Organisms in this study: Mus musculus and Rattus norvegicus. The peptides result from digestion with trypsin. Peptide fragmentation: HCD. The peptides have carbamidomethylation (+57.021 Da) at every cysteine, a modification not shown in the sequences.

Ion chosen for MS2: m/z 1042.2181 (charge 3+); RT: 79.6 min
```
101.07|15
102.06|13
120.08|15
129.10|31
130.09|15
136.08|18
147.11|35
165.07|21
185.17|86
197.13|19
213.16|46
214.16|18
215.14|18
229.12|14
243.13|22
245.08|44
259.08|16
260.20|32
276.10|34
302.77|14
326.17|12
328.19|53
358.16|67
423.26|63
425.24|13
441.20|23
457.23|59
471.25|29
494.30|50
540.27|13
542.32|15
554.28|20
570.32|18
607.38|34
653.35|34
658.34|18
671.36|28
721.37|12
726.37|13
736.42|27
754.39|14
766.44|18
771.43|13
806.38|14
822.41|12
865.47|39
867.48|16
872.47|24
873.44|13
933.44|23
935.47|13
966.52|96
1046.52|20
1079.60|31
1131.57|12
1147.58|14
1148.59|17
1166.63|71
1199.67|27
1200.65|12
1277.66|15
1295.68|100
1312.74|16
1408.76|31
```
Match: VLDELTLTKADLEM[Oxidation]QIESLTEELAYLK 0.99
Modified residues: oxidation on M14
Calculated monoisotopic mass: 3123.6149 Da
Mass error: +5.6 ppm
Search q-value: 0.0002
Taxon: Homo sapiens
Measured neutral mass: 3123.632 Da
Peak identities: [(1295.68, "y11"), (966.52, "y8"), (185.17, "a2"), (1166.63, "y10"), (358.16, "int LDE"), (423.26, "y3"), (457.23, "b4"), (328.19, "b3"), (494.30, "y4"), (213.16, "b2"), (245.08, "int DE"), (865.47, "y7"), (147.11, "y1"), (653.35, "b6-H2O"), (276.10, "int M[Oxidation]Q"), (607.38, "y5"), (260.20, "y2"), (1079.60, "y9"), (129.10, "y1-H2O"), (1408.76, "y12"), (471.25, "int LDEL"), (671.36, "b6"), (1199.67, "b11"), (736.42, "y6"), (243.13, "int EL"), (197.13, "int LT-H2O"), (766.44, "b7-H2O"), (136.08, "imm(Y)"), (215.14, "int LT"), (570.32, "b5"), (867.48, "b8-H2O"), (1312.74, "b12"), (1277.66, "y11-H2O"), (542.32, "a5"), (130.09, "y1-NH3"), (101.07, "imm(Q)"), (229.12, "int LD"), (102.06, "imm(E)")]